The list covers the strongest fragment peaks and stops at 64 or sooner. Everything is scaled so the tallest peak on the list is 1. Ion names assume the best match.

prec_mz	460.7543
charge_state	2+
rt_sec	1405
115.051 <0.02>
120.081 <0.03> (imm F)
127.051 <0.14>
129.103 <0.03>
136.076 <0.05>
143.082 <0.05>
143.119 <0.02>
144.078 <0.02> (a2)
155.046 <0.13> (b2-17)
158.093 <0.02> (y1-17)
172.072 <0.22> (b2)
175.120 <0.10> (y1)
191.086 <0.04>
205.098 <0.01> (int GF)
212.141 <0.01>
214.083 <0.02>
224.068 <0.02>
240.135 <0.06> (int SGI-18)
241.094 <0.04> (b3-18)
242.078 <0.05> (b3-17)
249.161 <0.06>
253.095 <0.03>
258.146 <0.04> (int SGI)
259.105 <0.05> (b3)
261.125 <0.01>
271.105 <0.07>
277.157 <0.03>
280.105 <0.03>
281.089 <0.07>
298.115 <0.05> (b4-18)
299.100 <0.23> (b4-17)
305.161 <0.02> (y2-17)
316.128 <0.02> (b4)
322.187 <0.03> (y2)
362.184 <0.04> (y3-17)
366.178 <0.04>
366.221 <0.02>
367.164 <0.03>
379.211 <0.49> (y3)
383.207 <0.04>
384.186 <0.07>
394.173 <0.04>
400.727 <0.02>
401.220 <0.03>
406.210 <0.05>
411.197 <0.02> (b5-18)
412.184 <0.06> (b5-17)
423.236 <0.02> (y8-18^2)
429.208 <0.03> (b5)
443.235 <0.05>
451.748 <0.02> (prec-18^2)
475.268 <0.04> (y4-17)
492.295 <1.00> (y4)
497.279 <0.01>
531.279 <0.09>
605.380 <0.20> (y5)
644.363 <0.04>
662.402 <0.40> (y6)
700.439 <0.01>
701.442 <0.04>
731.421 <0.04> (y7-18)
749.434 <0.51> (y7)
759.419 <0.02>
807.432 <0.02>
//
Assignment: GNSGIIGFR, probability 99%
Modifications: none
Formula: C40H65N13O12
Error: +7.0 ppm
Share of listed intensity explained: 75%
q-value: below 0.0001
Source protein: Chemotaxis protein CheA (cheA-3, Q72AC5)
Location: 290-298
Species: Nitratidesulfovibrio vulgaris
Residues whose order the peaks leave open: G1-N2

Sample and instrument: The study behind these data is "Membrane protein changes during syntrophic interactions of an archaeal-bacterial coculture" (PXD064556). Species listed for the study: Nitratidesulfovibrio vulgaris str. Hildenborough and Methanococcus maripaludis S2. Proteins were cut into peptides with trypsin. Acquisition details: instrument Orbitrap Exploris 480, fragmentation HCD.